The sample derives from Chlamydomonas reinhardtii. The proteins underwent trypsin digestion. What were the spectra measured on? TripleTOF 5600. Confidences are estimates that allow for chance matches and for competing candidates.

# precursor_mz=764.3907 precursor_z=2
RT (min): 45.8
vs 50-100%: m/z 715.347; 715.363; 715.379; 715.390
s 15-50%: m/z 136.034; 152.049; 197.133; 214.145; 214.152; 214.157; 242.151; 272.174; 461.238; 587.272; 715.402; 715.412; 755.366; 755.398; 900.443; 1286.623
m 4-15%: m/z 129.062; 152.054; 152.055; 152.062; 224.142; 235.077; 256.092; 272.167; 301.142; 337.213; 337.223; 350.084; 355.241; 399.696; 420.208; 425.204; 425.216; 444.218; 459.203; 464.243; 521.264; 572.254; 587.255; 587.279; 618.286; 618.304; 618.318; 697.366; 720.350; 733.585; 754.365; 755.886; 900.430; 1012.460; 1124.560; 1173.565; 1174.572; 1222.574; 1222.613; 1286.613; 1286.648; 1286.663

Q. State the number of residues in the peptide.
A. It contains 15 residues.

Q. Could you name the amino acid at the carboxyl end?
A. Residue: lysine (K).

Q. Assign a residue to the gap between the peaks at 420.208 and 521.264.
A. The two peaks differ by 101.056; this matches threonine (T), residue mass 101.048.

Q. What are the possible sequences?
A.
  QILGSEGQPPTEGSK, 99%

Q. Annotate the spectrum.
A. 420.208 is y4; 521.264 is y5; 618.304 is y6; 715.363 is y7; 900.443 is y9; 587.272 is y12^2; 1286.623 is y13; 242.151 is b2; 355.241 is b3; 1012.460 is y10-NH3; 224.142 is b2-H2O; 337.223 is b3-H2O; 214.157 is a2; 755.366 is prec-H2O^2; 755.886 is prec-NH3^2; 425.204 is int PPTE

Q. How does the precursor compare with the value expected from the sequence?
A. theoretical_mz=764.3861; error=+6.0 ppm.